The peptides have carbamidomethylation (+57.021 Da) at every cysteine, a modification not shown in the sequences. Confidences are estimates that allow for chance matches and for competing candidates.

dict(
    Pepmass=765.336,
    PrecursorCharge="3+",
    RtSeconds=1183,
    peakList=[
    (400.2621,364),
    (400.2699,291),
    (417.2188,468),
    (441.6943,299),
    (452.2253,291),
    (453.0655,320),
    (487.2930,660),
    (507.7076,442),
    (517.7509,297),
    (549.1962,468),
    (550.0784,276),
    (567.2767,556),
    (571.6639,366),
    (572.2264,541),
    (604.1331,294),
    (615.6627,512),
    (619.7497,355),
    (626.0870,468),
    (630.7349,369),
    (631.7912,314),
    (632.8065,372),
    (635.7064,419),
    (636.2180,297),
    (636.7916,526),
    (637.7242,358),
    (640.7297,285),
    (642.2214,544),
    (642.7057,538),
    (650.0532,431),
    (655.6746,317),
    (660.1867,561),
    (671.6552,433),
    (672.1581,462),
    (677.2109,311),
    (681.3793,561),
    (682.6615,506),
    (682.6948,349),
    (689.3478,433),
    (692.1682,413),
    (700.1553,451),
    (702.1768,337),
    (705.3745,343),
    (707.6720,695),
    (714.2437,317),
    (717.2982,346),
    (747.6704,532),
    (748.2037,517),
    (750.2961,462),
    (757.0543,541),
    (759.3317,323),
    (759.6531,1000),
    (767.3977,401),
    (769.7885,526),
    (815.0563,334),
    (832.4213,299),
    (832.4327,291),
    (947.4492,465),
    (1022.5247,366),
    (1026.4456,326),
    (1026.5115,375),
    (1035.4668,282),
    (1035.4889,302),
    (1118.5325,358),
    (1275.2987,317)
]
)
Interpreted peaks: {"y3": 400.2699, "y4": 487.2930, "b9-18^2+": 507.7076, "y9^2+": 517.7509, "y10^2+": 567.2767, "b10-18^2+": 572.2264, "y11^2+": 631.7912, "precursor-18^3+": 759.3317, "precursor-17^3+": 759.6531, "y7": 832.4213, "y8": 947.4492}
Likeliest peptide: KDENSDDEVEVSDESESPRK
Probability: 0.90
Modifications: none; Theoretical neutral mass: 2292.9830 Da; Bonds covered: 7 of 19; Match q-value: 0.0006; Protein match: DNA topoisomerase 6 subunit B (NEF87_001819, A0ABY6HPU1); Position in protein: 948-967

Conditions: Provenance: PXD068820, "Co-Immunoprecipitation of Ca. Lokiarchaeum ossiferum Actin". Organism of origin: Candidatus Lokiarchaeum ossiferum. Proteins were digested with trypsin. What were the spectra measured on? timsTOF HT.